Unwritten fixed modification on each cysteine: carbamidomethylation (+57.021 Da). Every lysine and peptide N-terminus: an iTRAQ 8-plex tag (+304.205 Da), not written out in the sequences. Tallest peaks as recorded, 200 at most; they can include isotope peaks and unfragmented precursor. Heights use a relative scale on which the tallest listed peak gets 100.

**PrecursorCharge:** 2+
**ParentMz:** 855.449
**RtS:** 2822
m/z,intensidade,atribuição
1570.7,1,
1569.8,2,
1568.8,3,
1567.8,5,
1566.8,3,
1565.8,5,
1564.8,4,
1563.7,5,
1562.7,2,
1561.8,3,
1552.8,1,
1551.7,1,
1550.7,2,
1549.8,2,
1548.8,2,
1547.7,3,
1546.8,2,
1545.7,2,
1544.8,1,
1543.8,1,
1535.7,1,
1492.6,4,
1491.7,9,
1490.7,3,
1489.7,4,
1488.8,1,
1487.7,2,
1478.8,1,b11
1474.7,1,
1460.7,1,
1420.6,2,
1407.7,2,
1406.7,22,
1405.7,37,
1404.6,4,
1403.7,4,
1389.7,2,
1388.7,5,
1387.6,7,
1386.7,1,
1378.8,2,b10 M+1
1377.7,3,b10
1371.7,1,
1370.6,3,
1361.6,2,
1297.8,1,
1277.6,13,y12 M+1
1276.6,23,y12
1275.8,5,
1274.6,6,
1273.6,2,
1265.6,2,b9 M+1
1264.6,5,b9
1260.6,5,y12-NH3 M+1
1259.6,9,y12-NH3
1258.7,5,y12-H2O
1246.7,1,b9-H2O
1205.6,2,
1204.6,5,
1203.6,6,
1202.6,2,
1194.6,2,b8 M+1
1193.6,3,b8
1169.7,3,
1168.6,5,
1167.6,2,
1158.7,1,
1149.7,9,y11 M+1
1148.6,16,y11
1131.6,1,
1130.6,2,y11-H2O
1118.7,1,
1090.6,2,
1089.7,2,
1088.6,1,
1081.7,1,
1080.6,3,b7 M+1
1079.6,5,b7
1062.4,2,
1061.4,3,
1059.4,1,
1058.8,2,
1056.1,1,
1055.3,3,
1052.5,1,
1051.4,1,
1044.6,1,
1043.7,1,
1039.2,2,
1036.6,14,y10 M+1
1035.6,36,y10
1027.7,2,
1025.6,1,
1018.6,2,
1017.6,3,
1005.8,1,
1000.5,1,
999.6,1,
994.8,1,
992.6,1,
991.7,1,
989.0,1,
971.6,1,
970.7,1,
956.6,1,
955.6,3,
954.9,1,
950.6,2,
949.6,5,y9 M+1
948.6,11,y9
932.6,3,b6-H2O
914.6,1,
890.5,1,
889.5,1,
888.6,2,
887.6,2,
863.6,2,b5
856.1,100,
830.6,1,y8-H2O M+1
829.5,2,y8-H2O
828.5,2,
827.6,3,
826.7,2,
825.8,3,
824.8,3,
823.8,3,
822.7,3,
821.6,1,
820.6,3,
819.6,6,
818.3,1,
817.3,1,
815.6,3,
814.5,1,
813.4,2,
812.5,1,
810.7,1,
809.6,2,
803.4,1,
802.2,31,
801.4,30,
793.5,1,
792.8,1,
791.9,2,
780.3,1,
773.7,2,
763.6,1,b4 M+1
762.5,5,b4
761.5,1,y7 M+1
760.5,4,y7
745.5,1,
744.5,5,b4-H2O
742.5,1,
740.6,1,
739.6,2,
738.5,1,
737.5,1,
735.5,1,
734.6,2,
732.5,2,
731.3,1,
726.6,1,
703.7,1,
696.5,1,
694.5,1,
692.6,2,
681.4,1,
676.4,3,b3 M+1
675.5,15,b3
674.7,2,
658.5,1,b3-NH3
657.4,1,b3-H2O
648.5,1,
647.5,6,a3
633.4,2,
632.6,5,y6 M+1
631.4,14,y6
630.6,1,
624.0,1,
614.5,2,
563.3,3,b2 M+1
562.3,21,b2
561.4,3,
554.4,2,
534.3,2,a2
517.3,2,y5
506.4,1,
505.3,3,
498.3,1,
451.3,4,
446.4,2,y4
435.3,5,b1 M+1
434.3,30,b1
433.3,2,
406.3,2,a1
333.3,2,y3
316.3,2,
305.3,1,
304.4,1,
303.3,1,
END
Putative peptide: EQLSTSENALTGR
Match confidence: 99%
Explained intensity: 37%; Bond coverage: 11 of 12; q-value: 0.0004

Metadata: Sample source (organism): Rattus rattus. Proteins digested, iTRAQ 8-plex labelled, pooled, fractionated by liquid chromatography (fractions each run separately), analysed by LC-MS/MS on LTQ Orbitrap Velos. Recorded for this sample: material: INS-1E insulinoma cells; strain: INS-1E. Protein digestion was performed with trypsin. These are CID spectra acquired on LTQ Orbitrap Velos. Fragments were measured at unit resolution, so match them within 0.5 m/z.